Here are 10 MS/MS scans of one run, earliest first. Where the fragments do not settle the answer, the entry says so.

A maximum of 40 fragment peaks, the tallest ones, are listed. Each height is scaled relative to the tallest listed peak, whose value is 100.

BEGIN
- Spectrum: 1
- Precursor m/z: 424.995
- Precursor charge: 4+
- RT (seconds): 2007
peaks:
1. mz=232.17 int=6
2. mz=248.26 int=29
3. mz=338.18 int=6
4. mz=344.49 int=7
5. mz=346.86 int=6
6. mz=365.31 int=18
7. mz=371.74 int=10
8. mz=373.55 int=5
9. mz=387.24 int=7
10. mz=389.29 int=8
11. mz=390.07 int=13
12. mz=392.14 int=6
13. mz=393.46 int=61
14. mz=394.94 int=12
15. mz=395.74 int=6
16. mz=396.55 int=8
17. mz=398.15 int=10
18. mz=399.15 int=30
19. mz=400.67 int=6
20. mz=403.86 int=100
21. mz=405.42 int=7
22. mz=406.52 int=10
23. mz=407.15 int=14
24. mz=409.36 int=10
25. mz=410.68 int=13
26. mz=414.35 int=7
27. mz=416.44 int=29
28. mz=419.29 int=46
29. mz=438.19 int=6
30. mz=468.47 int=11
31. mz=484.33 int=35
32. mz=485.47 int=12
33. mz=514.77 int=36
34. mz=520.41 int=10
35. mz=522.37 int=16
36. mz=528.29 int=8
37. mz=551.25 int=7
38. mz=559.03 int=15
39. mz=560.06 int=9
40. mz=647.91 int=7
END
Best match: unassigned

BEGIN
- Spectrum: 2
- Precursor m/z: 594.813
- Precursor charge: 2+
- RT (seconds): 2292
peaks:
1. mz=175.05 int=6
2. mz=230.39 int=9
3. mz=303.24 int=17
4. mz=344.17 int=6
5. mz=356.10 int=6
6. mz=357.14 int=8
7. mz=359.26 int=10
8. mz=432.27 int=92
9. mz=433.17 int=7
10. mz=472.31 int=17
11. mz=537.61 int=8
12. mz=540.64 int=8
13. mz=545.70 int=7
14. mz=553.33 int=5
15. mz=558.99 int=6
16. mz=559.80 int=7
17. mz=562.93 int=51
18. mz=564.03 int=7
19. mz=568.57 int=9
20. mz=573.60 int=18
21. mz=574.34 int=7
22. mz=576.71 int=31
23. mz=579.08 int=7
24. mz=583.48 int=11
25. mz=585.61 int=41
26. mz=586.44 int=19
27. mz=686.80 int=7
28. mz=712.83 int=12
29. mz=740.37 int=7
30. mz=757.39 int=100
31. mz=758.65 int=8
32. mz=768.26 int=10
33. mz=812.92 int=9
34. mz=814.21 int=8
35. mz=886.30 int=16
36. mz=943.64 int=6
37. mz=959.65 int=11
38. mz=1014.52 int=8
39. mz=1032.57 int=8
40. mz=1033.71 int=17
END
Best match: [+229.1629]-NQIGDEGAR (95%)
Cleavages seen: 6 of 8
Order not shown by the fragments: I3-D5
Explained peaks:
y1+	175.05
y3+	303.24
b1+	344.17
y7++	359.26
y4+	432.27
y4+ 13C	433.17
b2+	472.31
precursor-H2O++	585.61
b5-NH3+	740.37
b5+	757.39
b7+	943.64
b8+	1014.52

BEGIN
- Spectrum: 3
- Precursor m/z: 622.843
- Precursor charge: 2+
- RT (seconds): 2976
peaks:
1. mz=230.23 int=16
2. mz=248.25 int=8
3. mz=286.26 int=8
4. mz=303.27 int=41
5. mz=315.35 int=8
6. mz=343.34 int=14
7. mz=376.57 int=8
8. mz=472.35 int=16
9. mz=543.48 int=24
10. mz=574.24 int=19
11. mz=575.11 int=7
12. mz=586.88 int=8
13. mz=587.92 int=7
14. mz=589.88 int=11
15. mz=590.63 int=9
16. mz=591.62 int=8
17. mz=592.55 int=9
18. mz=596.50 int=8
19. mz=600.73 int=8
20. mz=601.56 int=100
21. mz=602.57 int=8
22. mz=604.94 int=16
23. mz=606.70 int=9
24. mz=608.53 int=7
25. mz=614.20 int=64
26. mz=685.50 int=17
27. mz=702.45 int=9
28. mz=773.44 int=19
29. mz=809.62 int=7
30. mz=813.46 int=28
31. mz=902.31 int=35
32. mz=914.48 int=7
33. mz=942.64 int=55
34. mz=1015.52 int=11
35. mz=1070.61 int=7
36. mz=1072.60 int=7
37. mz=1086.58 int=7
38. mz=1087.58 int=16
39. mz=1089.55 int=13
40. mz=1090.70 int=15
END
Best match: [+229.1629]-IEAAAQEQR (99%)
Cleavages seen: 7 of 8
Order not shown by the fragments: none
Explained peaks:
y2-NH3+	286.26
y2+	303.27
a1+	315.35
b1+	343.34
b2+	472.35
b3+	543.48
b4-H2O+	596.50
precursor-H2O++	614.20
b5+	685.50
y6+	702.45
y7+	773.44
b6+	813.46
y8+	902.31
b7+	942.64
b8+	1070.61

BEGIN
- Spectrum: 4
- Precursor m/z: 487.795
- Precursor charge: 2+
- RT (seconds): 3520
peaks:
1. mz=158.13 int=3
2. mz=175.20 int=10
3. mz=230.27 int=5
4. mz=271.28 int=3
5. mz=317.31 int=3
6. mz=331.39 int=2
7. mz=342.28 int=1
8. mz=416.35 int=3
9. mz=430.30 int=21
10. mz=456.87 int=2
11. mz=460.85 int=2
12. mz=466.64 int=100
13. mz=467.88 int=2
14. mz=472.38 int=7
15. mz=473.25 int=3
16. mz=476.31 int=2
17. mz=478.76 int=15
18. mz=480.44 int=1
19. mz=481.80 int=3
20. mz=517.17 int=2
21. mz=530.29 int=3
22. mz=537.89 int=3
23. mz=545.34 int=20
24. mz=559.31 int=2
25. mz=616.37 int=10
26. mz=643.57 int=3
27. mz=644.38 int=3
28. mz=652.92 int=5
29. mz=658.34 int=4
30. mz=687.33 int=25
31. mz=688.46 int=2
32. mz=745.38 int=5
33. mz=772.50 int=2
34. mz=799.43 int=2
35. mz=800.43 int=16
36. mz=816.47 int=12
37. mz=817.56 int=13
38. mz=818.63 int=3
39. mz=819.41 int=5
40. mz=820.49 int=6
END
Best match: [+229.1629]-SVEAALR (95%)
Cleavages seen: 6 of 6
Order not shown by the fragments: none
Explained peaks:
y1-NH3+	158.13
y1+	175.20
b1+	317.31
b2+	416.35
y4+	430.30
precursor-H2O++	478.76
b3+	545.34
b4+	616.37
y6+	658.34
b5+	687.33
b5+ 13C	688.46
b6+	800.43

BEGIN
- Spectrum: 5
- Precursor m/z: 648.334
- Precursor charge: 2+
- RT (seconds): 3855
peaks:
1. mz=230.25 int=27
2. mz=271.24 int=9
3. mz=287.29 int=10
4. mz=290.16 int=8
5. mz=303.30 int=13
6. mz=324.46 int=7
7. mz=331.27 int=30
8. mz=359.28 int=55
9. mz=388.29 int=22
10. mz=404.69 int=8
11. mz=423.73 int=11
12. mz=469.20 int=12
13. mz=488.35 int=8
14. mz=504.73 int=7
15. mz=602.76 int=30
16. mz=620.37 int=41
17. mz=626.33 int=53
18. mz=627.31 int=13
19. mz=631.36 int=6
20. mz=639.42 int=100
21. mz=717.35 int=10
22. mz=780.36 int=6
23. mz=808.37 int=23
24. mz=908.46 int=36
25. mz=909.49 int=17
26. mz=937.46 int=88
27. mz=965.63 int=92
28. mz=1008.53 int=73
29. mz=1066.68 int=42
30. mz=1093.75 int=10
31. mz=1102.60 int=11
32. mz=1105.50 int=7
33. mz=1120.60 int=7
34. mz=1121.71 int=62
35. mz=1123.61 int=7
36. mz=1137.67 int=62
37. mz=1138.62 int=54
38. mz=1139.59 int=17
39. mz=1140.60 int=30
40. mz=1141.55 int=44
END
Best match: [+229.1629]-TGPYC[+57.0215]EALR (98%)
Cleavages seen: 6 of 8
Order not shown by the fragments: P3-C5
Explained peaks:
y2-NH3+	271.24
a1+	303.30
b1+	331.27
y3+	359.28
b2+	388.29
y4+	488.35
precursor-H2O++	639.42
a5+	780.36
b5+	808.37
y7+	908.46
y7+ 13C	909.49
b6+	937.46
y8+	965.63
b7+	1008.53
b8+	1121.71

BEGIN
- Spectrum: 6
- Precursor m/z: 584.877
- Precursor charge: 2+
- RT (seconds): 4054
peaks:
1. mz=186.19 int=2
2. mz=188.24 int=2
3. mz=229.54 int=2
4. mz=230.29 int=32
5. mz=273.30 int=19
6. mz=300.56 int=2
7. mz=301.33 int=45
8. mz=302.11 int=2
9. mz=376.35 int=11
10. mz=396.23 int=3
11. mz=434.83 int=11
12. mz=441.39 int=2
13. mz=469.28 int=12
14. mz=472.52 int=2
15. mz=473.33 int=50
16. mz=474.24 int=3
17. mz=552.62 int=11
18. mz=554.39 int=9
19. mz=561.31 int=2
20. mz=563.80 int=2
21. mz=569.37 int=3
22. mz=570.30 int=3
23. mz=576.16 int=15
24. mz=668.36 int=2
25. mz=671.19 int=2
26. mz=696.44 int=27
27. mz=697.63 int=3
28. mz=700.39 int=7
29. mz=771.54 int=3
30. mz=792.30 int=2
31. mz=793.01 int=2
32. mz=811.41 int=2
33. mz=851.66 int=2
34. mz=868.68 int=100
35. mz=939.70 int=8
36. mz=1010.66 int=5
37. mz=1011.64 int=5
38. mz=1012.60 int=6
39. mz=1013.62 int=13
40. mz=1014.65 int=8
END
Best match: [+229.1629]-APALNPK[+229.1629] (80%)
Explained peaks:
a1+	273.30
b1+	301.33
y1+	376.35
y6++	434.83
a3+	441.39
b3+	469.28
y2+	473.33
y2+ 13C	474.24
a4+	554.39
y3-H2O+	569.37
y3-NH3+	570.30
precursor-H2O++	576.16
a5+	668.36
b5+	696.44
b5+ 13C	697.63
y4+	700.39
y5+	771.54
y6+	868.68

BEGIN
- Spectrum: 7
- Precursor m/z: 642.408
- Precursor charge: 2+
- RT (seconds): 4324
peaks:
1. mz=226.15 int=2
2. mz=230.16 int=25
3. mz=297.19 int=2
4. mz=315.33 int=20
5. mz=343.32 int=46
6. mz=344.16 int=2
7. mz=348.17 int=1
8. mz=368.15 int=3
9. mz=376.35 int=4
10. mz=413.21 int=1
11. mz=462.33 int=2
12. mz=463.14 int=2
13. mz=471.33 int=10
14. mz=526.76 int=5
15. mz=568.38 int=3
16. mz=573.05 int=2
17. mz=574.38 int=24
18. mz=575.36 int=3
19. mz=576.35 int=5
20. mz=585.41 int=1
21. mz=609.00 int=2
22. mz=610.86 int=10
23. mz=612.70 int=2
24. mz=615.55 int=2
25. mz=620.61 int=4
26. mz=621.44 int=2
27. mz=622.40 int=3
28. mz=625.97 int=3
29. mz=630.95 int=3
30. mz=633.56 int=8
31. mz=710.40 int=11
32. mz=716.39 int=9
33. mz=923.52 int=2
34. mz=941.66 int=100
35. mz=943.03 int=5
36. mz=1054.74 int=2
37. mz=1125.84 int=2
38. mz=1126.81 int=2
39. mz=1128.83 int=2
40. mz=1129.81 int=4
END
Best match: [+229.1629]-IPQAAPTK[+229.1629] (55%)
Explained peaks:
a1+	315.33
b1+	343.32
y1+	376.35
y7++	471.33
b3+	568.38
y3+	574.38
y3+ 13C	575.36
b4-NH3+	622.40
precursor-H2O++	633.56
b5+	710.40
y5+	716.39
y7+	941.66

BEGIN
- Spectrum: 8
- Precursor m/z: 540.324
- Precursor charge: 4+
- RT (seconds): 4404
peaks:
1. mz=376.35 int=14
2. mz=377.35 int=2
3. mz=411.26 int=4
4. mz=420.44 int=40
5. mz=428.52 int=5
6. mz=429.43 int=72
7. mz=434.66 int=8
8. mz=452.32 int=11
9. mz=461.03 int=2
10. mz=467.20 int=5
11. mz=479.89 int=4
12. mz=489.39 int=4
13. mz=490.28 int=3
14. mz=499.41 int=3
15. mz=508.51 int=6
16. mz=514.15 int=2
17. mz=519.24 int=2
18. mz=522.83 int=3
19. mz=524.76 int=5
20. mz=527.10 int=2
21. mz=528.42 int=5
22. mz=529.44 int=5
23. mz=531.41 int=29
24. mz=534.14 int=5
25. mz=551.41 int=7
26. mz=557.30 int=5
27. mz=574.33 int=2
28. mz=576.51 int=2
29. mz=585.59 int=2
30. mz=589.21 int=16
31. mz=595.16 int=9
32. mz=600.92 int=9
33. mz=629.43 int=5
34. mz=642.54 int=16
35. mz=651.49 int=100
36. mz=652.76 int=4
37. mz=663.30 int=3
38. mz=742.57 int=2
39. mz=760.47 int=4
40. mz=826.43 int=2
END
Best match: [+229.1629]-RPIAHPDAITPPSSLK[+229.1629] (95%)
Cleavages seen: 7 of 15
Order not shown by the fragments: R1-P6, D7-I9
Explained peaks:
y1+	376.35
y1+ 13C	377.35
y6++	429.43
b10+++	434.66
y2+	489.39
b15+++	595.16
b9++	600.92
y10++	629.43
b10-H2O++	642.54
b10++	651.49
y4+	663.30
y5-H2O+	742.57
y5+	760.47

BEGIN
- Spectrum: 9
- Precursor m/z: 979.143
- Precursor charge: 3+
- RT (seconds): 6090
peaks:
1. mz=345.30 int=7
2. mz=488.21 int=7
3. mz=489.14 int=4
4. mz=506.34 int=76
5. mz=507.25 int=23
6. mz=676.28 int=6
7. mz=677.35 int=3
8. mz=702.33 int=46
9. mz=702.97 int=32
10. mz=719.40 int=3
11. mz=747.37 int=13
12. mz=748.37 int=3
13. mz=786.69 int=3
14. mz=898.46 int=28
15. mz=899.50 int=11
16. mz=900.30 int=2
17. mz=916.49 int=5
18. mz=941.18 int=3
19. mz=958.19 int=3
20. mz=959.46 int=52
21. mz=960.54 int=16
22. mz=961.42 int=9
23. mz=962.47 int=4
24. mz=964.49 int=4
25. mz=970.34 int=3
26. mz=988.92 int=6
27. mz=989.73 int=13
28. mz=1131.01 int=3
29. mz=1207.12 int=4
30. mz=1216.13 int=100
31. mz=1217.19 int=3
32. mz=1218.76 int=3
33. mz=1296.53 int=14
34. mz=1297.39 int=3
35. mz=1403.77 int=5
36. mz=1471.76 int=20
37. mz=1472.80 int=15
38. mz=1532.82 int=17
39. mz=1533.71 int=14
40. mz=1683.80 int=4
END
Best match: [+229.1629]-DPYAAPDPYTPDPYARPPTDPYAR (90%)
Cleavages seen: 7 of 23
Order not shown by the fragments: P2-A4, P6-D7, P8-D12, P13-R16, P17-D20, P21-R24
Explained peaks:
b1+	345.30
y4-H2O+	488.21
y4+	506.34
y4+ 13C	507.25
b4+	676.28
b4+ 13C	677.35
y12++	702.33
a5+	719.40
b5+	747.37
b5+ 13C	748.37
y8-H2O+	898.46
y8-H2O+ 13C	899.50
y8+	916.49
b7+	959.46
b7+ 13C	960.54
y17++	988.92
y20++	1131.01
y23++	1296.53
y12+	1403.77
b12+	1532.82
b12+ 13C	1533.71

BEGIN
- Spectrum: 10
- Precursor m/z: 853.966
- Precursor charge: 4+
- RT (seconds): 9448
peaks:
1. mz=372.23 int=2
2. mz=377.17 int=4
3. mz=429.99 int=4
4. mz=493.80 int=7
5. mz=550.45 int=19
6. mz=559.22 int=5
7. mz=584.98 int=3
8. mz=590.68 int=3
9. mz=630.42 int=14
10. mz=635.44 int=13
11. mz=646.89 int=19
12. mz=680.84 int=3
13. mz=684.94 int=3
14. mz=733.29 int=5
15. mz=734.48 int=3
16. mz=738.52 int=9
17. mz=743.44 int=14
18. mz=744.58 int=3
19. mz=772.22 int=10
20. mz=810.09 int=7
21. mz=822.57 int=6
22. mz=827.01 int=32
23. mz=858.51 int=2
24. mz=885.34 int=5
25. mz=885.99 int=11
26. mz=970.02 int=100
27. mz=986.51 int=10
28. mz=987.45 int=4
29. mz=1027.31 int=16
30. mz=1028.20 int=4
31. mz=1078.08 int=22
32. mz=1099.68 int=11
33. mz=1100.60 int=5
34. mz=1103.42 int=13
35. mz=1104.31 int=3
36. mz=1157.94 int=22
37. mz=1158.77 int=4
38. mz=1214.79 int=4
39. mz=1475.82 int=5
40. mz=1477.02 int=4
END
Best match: none found

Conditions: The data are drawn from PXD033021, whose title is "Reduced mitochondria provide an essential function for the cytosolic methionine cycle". Derived from Paratrimastix pyriformis. Protein digestion was performed with trypsin. The peptide ions were fragmented by CID; the mass spectrometer was Orbitrap Fusion. Low-resolution MS/MS; allow 0.5 m/z on fragment masses.